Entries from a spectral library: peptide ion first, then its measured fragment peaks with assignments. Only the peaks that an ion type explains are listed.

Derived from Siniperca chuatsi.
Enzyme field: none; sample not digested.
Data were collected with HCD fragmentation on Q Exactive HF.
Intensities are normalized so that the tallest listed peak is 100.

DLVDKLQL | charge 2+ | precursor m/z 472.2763
132.102 6 y(1)
201.123 100 a(2)
229.119 26 b(2)
242.150 11 y(2)-18
243.131 5 y(2)-17
260.161 4 y(2)
343.199 5 int(VDK)
357.215 4 int(DKL)
373.245 2 y(3)
456.283 10 int(LVDK)
501.341 2 y(4)
616.368 10 y(5)
715.435 9 y(6)
Probability correct: 99%

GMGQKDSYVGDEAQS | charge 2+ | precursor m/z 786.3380
101.071 36 Imm-Q
102.055 27 Imm-E
106.050 10 y(1)
136.076 19 Imm-Y
161.074 36 a(2)
173.056 44 int(GD)
183.076 25 int(EA-18)
186.088 11 int(GQ)
189.069 33 b(2)
200.103 65 int(AQ)
201.087 23 int(EA)
216.098 100 y(2)-18
217.082 97 y(2)-17
234.109 74 y(2)
245.077 27 int(DE)
272.124 18 int(VGD)
284.088 8 int(GDE-18)
287.135 15 y(3)-18
288.118 28 y(3)-17
302.098 44 int(GDE)
305.146 17 y(3)
311.135 18 int(EAQ-18)
316.113 14 int(DEA)
329.144 7 int(EAQ)
373.134 35 int(GDEA)
374.147 18 b(4)
401.166 10 int(VGDE)
483.723 7 b(9)^2
502.251 13 b(5)
569.746 25 b(11)^2
588.229 7 y(6)-18
617.269 16 b(6)
634.270 8 b(12)^2
704.306 18 b(7)
849.357 13 b(8)-18
867.365 46 b(8)
948.423 7 b(9)-18
966.433 55 b(9)
1023.455 14 b(10)
1138.485 24 b(11)
1267.529 15 b(12)
1338.567 19 b(13)
Probability correct: 99%